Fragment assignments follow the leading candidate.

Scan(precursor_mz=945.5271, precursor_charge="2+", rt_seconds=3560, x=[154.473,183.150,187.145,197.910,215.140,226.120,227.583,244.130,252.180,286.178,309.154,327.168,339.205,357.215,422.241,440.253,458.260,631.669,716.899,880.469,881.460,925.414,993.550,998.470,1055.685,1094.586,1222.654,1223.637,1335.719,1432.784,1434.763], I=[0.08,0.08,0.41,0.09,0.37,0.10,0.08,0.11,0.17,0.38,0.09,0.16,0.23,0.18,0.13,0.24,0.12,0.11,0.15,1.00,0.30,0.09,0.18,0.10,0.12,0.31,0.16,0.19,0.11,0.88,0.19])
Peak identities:
- y2 +PK[+8.0142], 252.180
- y4 +ST, 440.253
- y8, 880.469
- y9 +L, 993.550
- y10 +T, 1094.586
- y11 +Q, 1222.654
- y12 +I, 1335.719
- y13 +P, 1432.784
- y13++, 716.899
- b2 +TI, 215.140
- b3 +A, 286.178
- b4 +A, 357.215
- b5 +T, 458.260
- y4-H2O, 422.241
- b4-H2O, 339.205
- a2, 187.145
- internal PQ, 226.120
- internal AAT, 244.130
Candidate sequences:
- TIAATPIQTLPQSQSTPK[+8.0142], probability 99%
Calculated mass: 1889.0349 Da
Matched intensity: 76%
Bonds covered: 11 of 17
Protein: POU domain, class 2, transcription factor 1 (POU2F1, P14859)
Organism: Homo sapiens
Precursor neutral mass: 1889.040 Da
Residues the ladder does not order: T1-I2, P11-Q14, S15-T16, P17-K18

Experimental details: Species of origin: Homo sapiens. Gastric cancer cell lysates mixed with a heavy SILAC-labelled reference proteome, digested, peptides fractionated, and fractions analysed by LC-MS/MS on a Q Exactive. Sample details: strain: SNU-16; material: cells; health: stomach cancer; fraction: fraction 6. For digestion, trypsin was used. Fragmentation: HCD; instrument: Q Exactive.